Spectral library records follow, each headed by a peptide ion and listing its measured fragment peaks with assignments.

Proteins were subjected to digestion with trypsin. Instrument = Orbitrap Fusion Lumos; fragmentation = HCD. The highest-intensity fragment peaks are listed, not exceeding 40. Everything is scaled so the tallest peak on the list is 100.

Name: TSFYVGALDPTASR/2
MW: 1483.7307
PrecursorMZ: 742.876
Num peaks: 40
120.082 14 F immonium
136.075 12 Y immonium
175.120 13 y1
233.129 37
242.149 12 int(GAL)
261.124 15
318.146 34 b3-18
336.154 19 b3
458.199 16
499.222 12 b4
531.290 40 y5
554.263 15
571.286 33
619.299 22
641.772 45
642.271 67
646.319 12 y6
667.347 18
684.369 17
707.292 13
707.794 23
748.342 10
759.403 16 y7
795.410 20
805.367 53
812.427 17 y8-18
830.428 12 y8
887.461 100 y9
926.445 13
943.474 13
965.393 22
966.413 18
986.528 36 y10
1022.419 71
1149.598 17 y11
1185.485 32
1186.484 38
1282.536 55
1283.535 83
1414.577 11
Match confidence: very strong

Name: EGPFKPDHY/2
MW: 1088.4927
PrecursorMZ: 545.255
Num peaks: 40
110.071 8 H immonium
129.103 11
132.077 14
136.075 8 Y immonium
173.128 7
178.230 6
201.124 6
209.056 6
226.083 20
243.109 47
266.114 7 y4^2+
280.093 7
297.120 9
314.148 26
319.141 7 y2
361.686 6
385.189 7
388.221 10
431.716 10
445.714 10 b8-18^2+
452.223 24 y7^2+
454.718 12 b8^2+
463.726 7
480.733 20 y8^2+
507.691 6
527.254 11
527.766 10
531.221 22 y4
536.247 58 p-18^2+
659.325 11
678.379 15
679.393 6
753.367 12
757.424 6
771.372 6 b7
775.437 100
842.380 6
846.477 50
889.436 8
984.525 6
Match confidence: very strong

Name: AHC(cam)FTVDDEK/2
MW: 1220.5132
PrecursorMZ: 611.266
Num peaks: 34
110.071 9 H immonium
112.088 3
113.541 4
124.505 5
129.103 28 y1-18
130.086 6 y1-17
147.114 10 y1
166.062 5
178.220 6
178.234 9
181.108 15 a2
192.077 18
209.086 6
209.104 82 b2
258.145 14 y2-18
266.161 9
276.155 21 y2
284.172 17
353.798 5
355.070 9
356.069 9
369.135 18 b3
391.183 7 y3
506.210 7 y4
575.745 34 y9^2+
593.747 16
706.326 10 y6
719.651 13
831.347 7 b7
853.398 23 y7
946.377 17 b8
996.397 9 y8-17
1013.431 100 y8
1075.395 8
Match confidence: very strong

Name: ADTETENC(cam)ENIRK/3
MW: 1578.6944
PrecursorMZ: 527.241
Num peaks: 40
129.102 15 y1-18
141.066 32
159.077 23 a2
178.223 15
187.072 28 b2
203.102 27 int(TE-28)
231.097 20 int(TE)
303.217 19 y2
376.120 12
395.799 19
439.152 27
454.214 14
459.214 36
466.085 21
467.234 15 y7^2+
471.729 21
475.093 25
475.588 13
497.896 14
509.237 12
521.237 13 p-18^3+
532.255 13
582.279 100 y9^2+
637.797 19 y10-18^2+
638.292 25 y10-17^2+
646.800 30 y10^2+
659.387 17 y5
688.311 18 y11-18^2+
697.325 58 y11^2+
697.824 64 y11^2+ isotope
736.833 12
745.833 19 y12-18^2+
746.335 21 y12-17^2+
754.842 14 y12^2+
755.333 20
819.400 15
893.993 11
933.462 23 y7
1062.496 12 y8
1163.547 13 y9
Match confidence: very strong

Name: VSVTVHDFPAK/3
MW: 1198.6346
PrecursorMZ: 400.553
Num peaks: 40
110.071 13 H immonium
120.081 20 F immonium
129.103 38 y1-18
130.087 26 y1-17
136.076 78
147.113 39 y1
159.113 100 a2
173.129 26
175.119 10
187.109 43 b2
201.123 11 y2-17
207.113 33
218.150 10 y2
235.108 12
244.166 22
253.092 16 int(HD)
270.145 18 int(SVT-18)
288.156 21 int(SVT)
315.204 33 y3
338.184 11 int(TVH)
357.684 52 y6^2+
369.215 10 b4-18
382.147 10
407.216 18 y7^2+
453.211 13 int(TVHD)
457.743 28 y8^2+
462.272 34 y4
488.321 9
499.239 9
550.790 24 y10^2+
568.251 11
577.297 24 y5
600.280 23
626.316 13
639.313 12
701.422 11
714.359 62 y6
786.382 15
813.427 25 y7
914.476 54 y8
Match confidence: very strong

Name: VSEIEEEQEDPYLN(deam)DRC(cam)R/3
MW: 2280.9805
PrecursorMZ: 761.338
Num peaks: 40
178.228 28
215.139 38 int(EI-28)
243.134 46 int(EI)
276.156 19
298.140 42 b3-18
316.151 21 b3
401.243 22
404.214 33
427.100 19
503.285 24
547.756 66 y8^2+
574.319 31
606.273 23 y4
670.295 19
696.334 21
721.311 22 y5
725.312 33 y11-17^2+
730.410 44
731.413 45
733.835 21
734.338 24
752.346 29
796.828 20
798.352 35 y12^2+
798.843 24
853.383 22
862.866 55 y13^2+
878.490 37
918.394 26
927.386 100 y14^2+
933.391 21
976.407 32
983.932 57 y15^2+
997.897 34
1048.468 25
1048.940 34
1091.963 35 y17^2+
1092.469 68 y17^2+ isotope
1094.507 53 y8
1278.616 66
Match confidence: very strong